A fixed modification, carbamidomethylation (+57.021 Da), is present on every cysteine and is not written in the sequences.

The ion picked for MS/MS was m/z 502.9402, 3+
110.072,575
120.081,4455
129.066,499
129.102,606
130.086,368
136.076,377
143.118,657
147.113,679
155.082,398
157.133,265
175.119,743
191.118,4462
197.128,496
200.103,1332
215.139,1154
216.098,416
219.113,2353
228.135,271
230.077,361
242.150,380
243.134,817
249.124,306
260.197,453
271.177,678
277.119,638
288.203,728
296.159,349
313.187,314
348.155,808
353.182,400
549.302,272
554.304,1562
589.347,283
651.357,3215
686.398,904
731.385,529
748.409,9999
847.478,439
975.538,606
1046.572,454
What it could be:
  AFELAGAVPPHELR - almost certain
Elemental formula: C69H107N19O19; Theoretical neutral mass: 1505.7991 Da; Share of listed intensity explained: 85%; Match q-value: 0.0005; Observed mass: 1505.799 Da; Order taken from the database: A1-F2, G6-A7, H11-E12
Fragment matches:
110.072,575 [H immonium]
120.081,4455 [F immonium]
129.066,499 [internal AG]
129.102,606 [none]
130.086,368 [none]
136.076,377 [none]
143.118,657 [none]
147.113,679 [none]
155.082,398 [none]
157.133,265 [none]
175.119,743 [y1]
191.118,4462 [a2]
197.128,496 [internal VP]
200.103,1332 [internal AGA]
215.139,1154 [internal EL-28]
216.098,416 [none]
219.113,2353 [b2]
228.135,271 [internal GAV]
230.077,361 [none]
242.150,380 [internal LAG]
243.134,817 [internal EL]
249.124,306 [internal FE-28]
260.197,453 [none]
271.177,678 [y2-17]
277.119,638 [internal FE]
288.203,728 [y2]
296.159,349 [none]
313.187,314 [internal LAGA]
348.155,808 [b3]
353.182,400 [none]
549.302,272 [none]
554.304,1562 [y4]
589.347,283 [none]
651.357,3215 [y5]
686.398,904 [none]
731.385,529 [y6-17]
748.409,9999 [y6]
847.478,439 [y7]
975.538,606 [y9]
1046.572,454 [y10]

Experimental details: Species listed for the study: Spodoptera frugiperda and Trichoplusia ni. Recorded for this sample: strain: Sf21; material: cells; extract: tryptic peptides, high pH reversed-phase prefractionated; method: MaxQuant Andromeda peak list, HCD FTMS. The proteins were cleaved with trypsin. Fragment m/z values are singly charged equivalents where a charge could be assigned, and as recorded otherwise.